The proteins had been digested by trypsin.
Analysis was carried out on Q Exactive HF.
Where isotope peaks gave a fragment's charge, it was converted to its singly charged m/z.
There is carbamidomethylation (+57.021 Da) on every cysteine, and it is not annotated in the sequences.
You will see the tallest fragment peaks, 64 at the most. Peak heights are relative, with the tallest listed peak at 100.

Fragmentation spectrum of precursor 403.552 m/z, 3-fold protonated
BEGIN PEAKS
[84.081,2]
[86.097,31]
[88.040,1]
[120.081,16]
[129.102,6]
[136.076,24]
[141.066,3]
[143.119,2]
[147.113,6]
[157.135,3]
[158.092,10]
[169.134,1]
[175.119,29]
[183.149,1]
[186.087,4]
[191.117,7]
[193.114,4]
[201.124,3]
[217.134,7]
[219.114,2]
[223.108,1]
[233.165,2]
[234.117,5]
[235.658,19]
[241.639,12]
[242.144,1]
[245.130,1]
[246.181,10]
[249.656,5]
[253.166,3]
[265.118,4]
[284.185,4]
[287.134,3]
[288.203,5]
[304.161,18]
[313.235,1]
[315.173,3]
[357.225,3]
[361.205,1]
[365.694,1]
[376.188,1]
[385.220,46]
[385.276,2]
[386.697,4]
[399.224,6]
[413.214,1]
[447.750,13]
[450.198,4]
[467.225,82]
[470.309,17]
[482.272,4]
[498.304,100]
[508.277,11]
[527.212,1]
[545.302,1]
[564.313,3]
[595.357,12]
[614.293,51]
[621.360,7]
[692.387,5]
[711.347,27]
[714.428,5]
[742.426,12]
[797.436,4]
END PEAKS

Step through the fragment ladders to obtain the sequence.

Converting the precursor at m/z 403.552 (3+) to neutral mass gives 1207.634 Da.

y ladder, starting at 19.018 for water plus a proton, read from the C-terminus:
y1 175.119: +156.101 = R
y2 304.161: +129.042 = E
y3 467.225: +163.064 = Y
y4 614.293: +147.068 = F
y5 711.347: +97.054 = P
The whole peptide (MH+) lies 497.29 above the last y ion, matching unidentified residues

b series, reading in from the N-terminus, initial value a proton (1.007):
b 385.220: +384.213 = unidentified residues
b 498.304: +113.084 = L/I
b 595.357: +97.053 = P
b 742.426: +147.069 = F
The last b ion falls 448.20 short of MH+ minus water, which corresponds to unidentified residues

These singly charged ions give only part of the sequence: {384.213}LPFYER. Mass does not tell L from I, so L stands for either.

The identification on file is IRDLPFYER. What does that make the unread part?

IRD accounts for the 384.213 gap (calc. 384.212).
Calculated mass 1207.635 Da; observed 1207.634 Da.

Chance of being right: 99%
Fragment assignments: y1 175.119; y2 304.161; y3 467.225; y3++ 234.117; y4 614.293; y5 711.347; b3 385.220; b3++ 193.114; b4 498.304; b4++ 249.656; b5 595.357; b6 742.426; y1-NH3 158.092; y2-NH3 287.134; y3-NH3 450.198; b2-NH3 253.166; a3 357.225; a4 470.309; a6 714.428; internal PF-CO 217.134; internal PF 245.130; internal RDLP 482.272; imm L/I 86.097; imm D 88.040; imm F 120.081; imm Y 136.076